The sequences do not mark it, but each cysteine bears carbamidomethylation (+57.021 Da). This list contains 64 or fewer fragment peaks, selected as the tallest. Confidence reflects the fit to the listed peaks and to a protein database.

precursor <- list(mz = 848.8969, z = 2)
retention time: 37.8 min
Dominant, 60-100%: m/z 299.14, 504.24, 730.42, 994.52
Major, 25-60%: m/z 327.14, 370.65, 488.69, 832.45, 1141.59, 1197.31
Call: YYNDFYTLLNNEK
Confidence: probable
Mods: none
Elemental formula: C79H109N17O25
Precursor error: +0.7 ppm
Intensity explained: 69%
Cleavages seen: 5 of 12
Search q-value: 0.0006
Observed mass: 1695.779 Da
Order not fixed by the main ion series: N3-D4, Y6-T7, N10-K13
Peak annotations:
  299.14 a2
  327.14 b2
  504.24 y4
  730.42 y6
  994.52 y8
  1141.59 y9

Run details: The sample: organism: Plasmodium falciparum. The protein sample was treated with trypsin for digestion. For these spectra the fragmentation method was HCD.